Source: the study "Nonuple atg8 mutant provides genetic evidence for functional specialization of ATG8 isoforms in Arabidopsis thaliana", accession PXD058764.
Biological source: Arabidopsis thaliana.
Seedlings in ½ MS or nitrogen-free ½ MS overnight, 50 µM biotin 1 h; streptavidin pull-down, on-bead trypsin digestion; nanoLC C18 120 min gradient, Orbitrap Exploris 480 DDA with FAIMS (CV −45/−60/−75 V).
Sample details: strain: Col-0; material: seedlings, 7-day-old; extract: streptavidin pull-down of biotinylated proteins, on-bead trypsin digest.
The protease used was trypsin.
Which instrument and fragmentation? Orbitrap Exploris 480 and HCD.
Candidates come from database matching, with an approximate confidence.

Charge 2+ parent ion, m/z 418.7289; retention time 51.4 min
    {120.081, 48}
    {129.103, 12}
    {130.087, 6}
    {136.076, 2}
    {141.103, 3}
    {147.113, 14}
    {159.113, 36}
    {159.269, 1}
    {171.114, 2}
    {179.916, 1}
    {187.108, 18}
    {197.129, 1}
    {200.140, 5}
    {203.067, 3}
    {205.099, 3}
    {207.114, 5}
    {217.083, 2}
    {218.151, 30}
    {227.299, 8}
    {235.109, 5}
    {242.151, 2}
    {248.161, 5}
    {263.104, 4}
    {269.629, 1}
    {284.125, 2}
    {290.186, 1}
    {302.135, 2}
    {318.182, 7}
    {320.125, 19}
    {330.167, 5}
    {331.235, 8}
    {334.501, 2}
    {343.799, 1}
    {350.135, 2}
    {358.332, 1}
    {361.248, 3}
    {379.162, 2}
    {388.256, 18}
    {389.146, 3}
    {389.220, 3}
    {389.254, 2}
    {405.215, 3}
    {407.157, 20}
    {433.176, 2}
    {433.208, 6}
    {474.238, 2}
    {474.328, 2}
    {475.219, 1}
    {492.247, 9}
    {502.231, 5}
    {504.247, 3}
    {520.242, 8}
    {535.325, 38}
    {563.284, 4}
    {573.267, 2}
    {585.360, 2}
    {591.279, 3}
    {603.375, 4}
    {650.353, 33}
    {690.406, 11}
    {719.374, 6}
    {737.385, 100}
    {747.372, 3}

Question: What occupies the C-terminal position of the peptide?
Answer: Lysine, K.

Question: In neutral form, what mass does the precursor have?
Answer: 835.443 Da, i.e. (m/z − 1.00728) × 2.

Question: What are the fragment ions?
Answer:
ion	m/z
y7	737.385
F immonium	120.081
y5	535.325
a2	159.113
y6	650.353
y2	218.151
SDFG internal	407.157
DFG internal	320.125
y4	388.256
b2	187.108
y1	147.113
y1-H2O	129.103
y3	331.235
FGL internal	318.182
DFGL internal	433.208
y1-NH3	130.087
y7-H2O	719.374
y2-H2O	200.140
DF-CO internal	235.109
DF internal	263.104
FG internal	205.099
FGLA internal	389.220
SD internal	203.067
b3-H2O	284.125
b3	302.135
GL internal	171.114
SDF internal	350.135
GLA internal	242.151

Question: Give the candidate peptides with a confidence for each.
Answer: VSDFGLAK (99%)